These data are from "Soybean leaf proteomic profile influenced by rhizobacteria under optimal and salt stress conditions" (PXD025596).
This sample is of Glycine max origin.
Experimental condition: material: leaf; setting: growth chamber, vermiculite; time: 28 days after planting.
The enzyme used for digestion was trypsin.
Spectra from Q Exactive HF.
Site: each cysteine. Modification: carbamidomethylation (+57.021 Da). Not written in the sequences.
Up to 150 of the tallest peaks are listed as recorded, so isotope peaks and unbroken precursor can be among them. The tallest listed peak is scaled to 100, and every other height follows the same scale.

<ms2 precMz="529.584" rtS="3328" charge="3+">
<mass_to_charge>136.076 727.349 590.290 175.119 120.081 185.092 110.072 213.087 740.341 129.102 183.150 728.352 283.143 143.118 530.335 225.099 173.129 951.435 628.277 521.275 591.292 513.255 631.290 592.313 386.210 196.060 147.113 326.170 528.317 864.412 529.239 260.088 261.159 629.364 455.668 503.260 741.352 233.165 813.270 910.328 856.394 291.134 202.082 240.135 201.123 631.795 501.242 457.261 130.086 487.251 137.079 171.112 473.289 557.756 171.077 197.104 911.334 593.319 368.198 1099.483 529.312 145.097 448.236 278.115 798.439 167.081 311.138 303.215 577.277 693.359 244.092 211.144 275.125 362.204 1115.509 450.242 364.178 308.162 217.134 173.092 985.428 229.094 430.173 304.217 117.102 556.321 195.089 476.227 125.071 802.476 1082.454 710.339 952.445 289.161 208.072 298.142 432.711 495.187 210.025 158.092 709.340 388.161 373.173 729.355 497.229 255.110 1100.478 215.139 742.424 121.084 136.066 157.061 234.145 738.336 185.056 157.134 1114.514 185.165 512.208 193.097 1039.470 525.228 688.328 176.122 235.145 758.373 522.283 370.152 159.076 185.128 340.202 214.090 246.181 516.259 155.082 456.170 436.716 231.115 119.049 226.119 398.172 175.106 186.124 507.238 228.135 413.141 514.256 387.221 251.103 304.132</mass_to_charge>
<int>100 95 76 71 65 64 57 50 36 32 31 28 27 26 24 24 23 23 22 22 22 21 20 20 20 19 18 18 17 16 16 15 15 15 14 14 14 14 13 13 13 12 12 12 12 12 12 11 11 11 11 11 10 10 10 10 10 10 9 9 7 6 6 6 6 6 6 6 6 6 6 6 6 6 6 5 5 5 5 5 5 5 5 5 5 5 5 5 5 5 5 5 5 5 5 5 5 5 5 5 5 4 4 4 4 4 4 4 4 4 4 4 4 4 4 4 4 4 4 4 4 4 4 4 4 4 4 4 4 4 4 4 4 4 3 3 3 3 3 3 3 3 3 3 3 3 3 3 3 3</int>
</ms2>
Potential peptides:
1) DPIFYSHHSNVDR (confident, 99%)
Residues the ladder does not order: D1-P2, N10-D12
Peak assignments: 110.072 = immonium H, 120.081 = immonium F, 121.084 = immonium F 13C, 136.076 = immonium Y, 137.079 = immonium Y 13C, 158.092 = y1-NH3, 175.119 = y1, 176.122 = y1 13C, 183.150 = int(PI-CO), 185.092 = a2, 197.104 = int(SH-CO), 202.082 = int(SN), 211.144 = int(PI), 213.087 = b2, 214.090 = b2 13C, 225.099 = int(SH), 233.165 = int(IF-CO), 251.103 = int(YS), 261.159 = int(IF), 275.125 = int(HH), 283.143 = int(FY-CO), 308.162 = b3-H2O, 311.138 = int(FY), 326.170 = b3, 364.178 = y6++, 370.152 = int(YSH-H2O), 388.161 = int(YSH), 398.172 = int(FYS), 432.711 = y7++, 476.227 = y8++, 503.260 = y4, 521.275 = int(PIFY), 522.283 = int(PIFY) 13C, 557.756 = y9++, 590.290 = y5, 591.292 = y5 13C, 631.290 = y10++, 631.795 = y10++ 13C, 709.340 = y6-H2O, 727.349 = y6, 728.352 = y6 13C, 729.355 = y6 13C2, 864.412 = y7, 951.435 = y8, 952.445 = y8 13C, 1114.514 = y9